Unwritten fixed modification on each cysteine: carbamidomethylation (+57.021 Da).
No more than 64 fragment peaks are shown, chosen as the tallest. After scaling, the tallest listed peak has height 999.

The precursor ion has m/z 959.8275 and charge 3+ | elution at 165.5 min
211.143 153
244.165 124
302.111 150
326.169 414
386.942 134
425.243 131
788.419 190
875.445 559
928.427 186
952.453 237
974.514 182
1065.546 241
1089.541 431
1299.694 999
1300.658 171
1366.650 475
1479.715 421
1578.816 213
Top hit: KYFPETWIWDLVPLDVSGDGELAVK
Confidence in the match: 90%
Other possibilities: n/a
Modifications: none
Calculated mass: 2876.4636 Da
Error: -1.0 ppm
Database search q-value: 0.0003
Observed mass: 2876.461 Da
Order not fixed by the main ion series: K1-W7, W9-D10, P13-L14, G18-K25
Explained peaks:
mz,ion
1299.69,y13
875.45,y9
1366.65,b10
1089.54,y11
1479.72,b11
326.17,PLD internal
1065.55,b8
952.45,b7
1578.82,b12
788.42,y8
974.51,y10
211.14,PL internal

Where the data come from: Cleavage enzyme: trypsin. Instrument: Q Exactive Plus.